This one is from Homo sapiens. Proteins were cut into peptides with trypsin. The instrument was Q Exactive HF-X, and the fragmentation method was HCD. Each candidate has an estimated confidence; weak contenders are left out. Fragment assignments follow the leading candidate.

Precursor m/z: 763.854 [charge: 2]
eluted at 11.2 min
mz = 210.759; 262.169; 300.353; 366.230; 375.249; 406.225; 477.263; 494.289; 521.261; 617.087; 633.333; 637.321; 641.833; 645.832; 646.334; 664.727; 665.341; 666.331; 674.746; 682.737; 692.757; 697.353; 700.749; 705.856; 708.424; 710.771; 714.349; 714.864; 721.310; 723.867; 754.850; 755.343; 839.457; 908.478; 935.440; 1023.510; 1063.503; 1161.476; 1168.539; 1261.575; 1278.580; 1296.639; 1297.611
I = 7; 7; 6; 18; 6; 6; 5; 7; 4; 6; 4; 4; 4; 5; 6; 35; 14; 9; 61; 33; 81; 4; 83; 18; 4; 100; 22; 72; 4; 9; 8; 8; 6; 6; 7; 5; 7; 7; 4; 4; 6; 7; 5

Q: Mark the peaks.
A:
366.230: y3 +SQK[Label:2H(4)]
494.289: y4 +Q
708.424: y6 +TL
839.457: y7 +M
406.225: b4
521.261: b5 +D
1161.476: b10
262.169: y2-NH3
477.263: y4-NH3
908.478: y8-H3PO4
1023.510: y9-H3PO4
721.310: b7-H3PO4
935.440: b9-H3PO4
1063.503: b10-H3PO4
714.864: prec-H3PO4^2+
754.850: prec-H2O^2+
755.343: prec-NH3^2+

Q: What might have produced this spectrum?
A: {"K[Label:2H(4)]GTDDS[Phospho]MTLQSQK[Label:2H(4)]": "confident"}

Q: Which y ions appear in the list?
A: y3, y4, y6 and y7.

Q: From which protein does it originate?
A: Histone deacetylase complex subunit SAP18 (SAP18, O00422), residues 114 to 126.